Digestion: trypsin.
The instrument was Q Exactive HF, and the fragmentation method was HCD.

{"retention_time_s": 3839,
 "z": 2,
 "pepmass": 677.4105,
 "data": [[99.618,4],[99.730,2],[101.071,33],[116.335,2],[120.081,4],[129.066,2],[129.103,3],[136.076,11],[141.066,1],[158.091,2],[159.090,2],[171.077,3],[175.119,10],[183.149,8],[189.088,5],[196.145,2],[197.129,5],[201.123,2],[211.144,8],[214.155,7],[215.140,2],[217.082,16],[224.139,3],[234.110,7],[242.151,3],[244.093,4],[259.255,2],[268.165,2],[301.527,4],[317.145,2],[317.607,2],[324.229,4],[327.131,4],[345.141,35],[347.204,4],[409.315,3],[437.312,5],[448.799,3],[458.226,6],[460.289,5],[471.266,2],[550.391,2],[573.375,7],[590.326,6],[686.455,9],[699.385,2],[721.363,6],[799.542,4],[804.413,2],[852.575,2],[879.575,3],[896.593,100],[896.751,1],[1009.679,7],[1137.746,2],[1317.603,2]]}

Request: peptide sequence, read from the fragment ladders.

Precursor: m/z 677.4105; charge: 2+; neutral mass: 1352.806 Da.

The y-ion series, read from the C-terminus, with a start of 19.018 (water plus a proton):
y1 175.119: +156.101 = R
y3 347.204: +172.085 = a gap that could be A + T
y4 460.289: +113.085 = L/I
y5 573.375: +113.086 = L/I
y6 686.455: +113.080 = L/I
y7 799.542: +113.087 = L/I
y8 896.593: +97.051 = P
y9 1009.679: +113.086 = L/I
y10 1137.746: +128.067 = Q
Interval from the last y ion to the full peptide (MH+): 216.07 = a gap that could be D + T, or E + S

Reading from the N-terminal end, the b series starts at a proton (1.007):
b2 217.082: +216.075 = a gap that could be D + T, or E + S
b3 345.141: +128.059 = Q
b4 458.226: +113.085 = L/I

Putting the steps together: [216.075 Da]QLPLLLL[172.085 Da]R. This is not a full sequence. L stands for leucine or isoleucine, which have the same mass.

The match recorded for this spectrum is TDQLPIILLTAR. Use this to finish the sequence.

TD accounts for the 216.075 gap (calc. 216.075).
TA accounts for the 172.085 gap (calc. 172.085).
Total: 1352.803 Da calculated, 1352.806 Da from the precursor.

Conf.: high
Peak annotations:
- 175.119: y1+
- 347.204: y3+
- 460.289: y4+
- 573.375: y5+
- 686.455: y6+
- 799.542: y7+
- 896.593: y8+
- 448.799: y8++
- 1009.679: y9+
- 1137.746: y10+
- 217.082: b2+
- 345.141: b3+
- 458.226: b4+
- 158.091: y1-NH3+
- 879.575: y8-NH3+
- 327.131: b3-H2O+
- 189.088: a2+
- 317.145: a3+
- 183.149: int(LP-CO)
- 197.129: int(LT-H2O)
- 211.144: int(LP)
- 214.155: int(QL-CO)
- 215.140: int(LT)
- 242.151: int(QL)
- 244.093: int(DQ)
- 324.229: int(LPI)
- 437.312: int(LPII)
- 101.071: Q immonium